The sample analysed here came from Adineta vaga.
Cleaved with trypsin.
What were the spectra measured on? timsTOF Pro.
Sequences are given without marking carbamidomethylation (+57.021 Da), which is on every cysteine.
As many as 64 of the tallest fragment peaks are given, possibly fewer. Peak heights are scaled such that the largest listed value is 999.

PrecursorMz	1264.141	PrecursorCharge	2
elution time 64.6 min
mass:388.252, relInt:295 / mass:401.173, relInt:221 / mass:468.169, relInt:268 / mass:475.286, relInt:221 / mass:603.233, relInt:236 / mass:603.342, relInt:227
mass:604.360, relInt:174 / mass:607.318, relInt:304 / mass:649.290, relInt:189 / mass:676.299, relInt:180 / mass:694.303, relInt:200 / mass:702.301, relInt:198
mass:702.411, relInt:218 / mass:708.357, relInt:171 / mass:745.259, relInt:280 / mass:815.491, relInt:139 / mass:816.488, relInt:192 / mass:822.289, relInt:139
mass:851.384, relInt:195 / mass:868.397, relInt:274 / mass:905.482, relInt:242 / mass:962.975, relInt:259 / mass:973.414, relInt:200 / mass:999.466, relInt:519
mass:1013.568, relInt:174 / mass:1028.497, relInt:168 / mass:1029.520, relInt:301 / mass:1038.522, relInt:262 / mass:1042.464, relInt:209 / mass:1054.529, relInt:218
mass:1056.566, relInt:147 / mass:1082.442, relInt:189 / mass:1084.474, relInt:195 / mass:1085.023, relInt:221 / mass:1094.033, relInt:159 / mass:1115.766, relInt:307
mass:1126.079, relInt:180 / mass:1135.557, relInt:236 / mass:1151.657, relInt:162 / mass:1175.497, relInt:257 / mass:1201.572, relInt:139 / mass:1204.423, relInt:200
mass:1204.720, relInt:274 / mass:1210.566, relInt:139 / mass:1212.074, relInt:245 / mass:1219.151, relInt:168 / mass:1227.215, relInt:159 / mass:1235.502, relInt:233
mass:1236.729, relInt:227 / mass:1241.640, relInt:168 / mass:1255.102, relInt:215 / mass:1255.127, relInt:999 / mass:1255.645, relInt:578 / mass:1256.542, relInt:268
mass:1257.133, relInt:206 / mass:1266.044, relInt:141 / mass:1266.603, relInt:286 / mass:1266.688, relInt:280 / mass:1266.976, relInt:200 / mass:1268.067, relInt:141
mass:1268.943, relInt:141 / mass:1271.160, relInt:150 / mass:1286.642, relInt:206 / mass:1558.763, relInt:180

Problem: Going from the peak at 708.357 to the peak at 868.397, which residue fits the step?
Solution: With a residue mass of 160.031, cysteine (C) with carbamidomethylation matches the gap of 160.040.

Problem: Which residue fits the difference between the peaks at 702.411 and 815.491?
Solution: The step is 113.080; leucine or isoleucine (L/I) has residue mass 113.084 and matches it.

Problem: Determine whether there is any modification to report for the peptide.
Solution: The answer is no.

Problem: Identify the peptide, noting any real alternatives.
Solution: LQVEHTCSEEITGIDIVQSQIK - 99%

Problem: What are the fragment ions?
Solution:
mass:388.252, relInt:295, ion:y3 / mass:401.173, relInt:221, ion:? / mass:468.169, relInt:268, ion:? / mass:475.286, relInt:221, ion:y4 / mass:603.233, relInt:236, ion:? / mass:603.342, relInt:227, ion:y5
mass:604.360, relInt:174, ion:? / mass:607.318, relInt:304, ion:b5 / mass:649.290, relInt:189, ion:? / mass:676.299, relInt:180, ion:? / mass:694.303, relInt:200, ion:? / mass:702.301, relInt:198, ion:?
mass:702.411, relInt:218, ion:y6 / mass:708.357, relInt:171, ion:b6 / mass:745.259, relInt:280, ion:? / mass:815.491, relInt:139, ion:y7 / mass:816.488, relInt:192, ion:? / mass:822.289, relInt:139, ion:?
mass:851.384, relInt:195, ion:b7-NH3 / mass:868.397, relInt:274, ion:b7 / mass:905.482, relInt:242, ion:? / mass:962.975, relInt:259, ion:b17^2+ / mass:973.414, relInt:200, ion:? / mass:999.466, relInt:519, ion:?
mass:1013.568, relInt:174, ion:? / mass:1028.497, relInt:168, ion:? / mass:1029.520, relInt:301, ion:y18^2+ / mass:1038.522, relInt:262, ion:? / mass:1042.464, relInt:209, ion:? / mass:1054.529, relInt:218, ion:?
mass:1056.566, relInt:147, ion:? / mass:1082.442, relInt:189, ion:? / mass:1084.474, relInt:195, ion:b9 / mass:1085.023, relInt:221, ion:y19-H2O^2+ / mass:1094.033, relInt:159, ion:y19^2+ / mass:1115.766, relInt:307, ion:?
mass:1126.079, relInt:180, ion:? / mass:1135.557, relInt:236, ion:? / mass:1151.657, relInt:162, ion:? / mass:1175.497, relInt:257, ion:? / mass:1201.572, relInt:139, ion:? / mass:1204.423, relInt:200, ion:?
mass:1204.720, relInt:274, ion:? / mass:1210.566, relInt:139, ion:? / mass:1212.074, relInt:245, ion:? / mass:1219.151, relInt:168, ion:? / mass:1227.215, relInt:159, ion:? / mass:1235.502, relInt:233, ion:?
mass:1236.729, relInt:227, ion:? / mass:1241.640, relInt:168, ion:? / mass:1255.102, relInt:215, ion:? / mass:1255.127, relInt:999, ion:prec-H2O^2+ / mass:1255.645, relInt:578, ion:prec-NH3^2+ / mass:1256.542, relInt:268, ion:?
mass:1257.133, relInt:206, ion:? / mass:1266.044, relInt:141, ion:? / mass:1266.603, relInt:286, ion:? / mass:1266.688, relInt:280, ion:? / mass:1266.976, relInt:200, ion:? / mass:1268.067, relInt:141, ion:?
mass:1268.943, relInt:141, ion:? / mass:1271.160, relInt:150, ion:? / mass:1286.642, relInt:206, ion:? / mass:1558.763, relInt:180, ion:?

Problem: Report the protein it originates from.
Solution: pyruvate carboxylase (EDS130_LOCUS30276, A0A815D923, Adineta ricciae), residues 1180 to 1201; it is shared, with other genes numbering 17.

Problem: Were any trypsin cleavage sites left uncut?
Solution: No missed sites.

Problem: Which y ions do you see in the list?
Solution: y3, y4, y5, y6, y7, y18 and y19.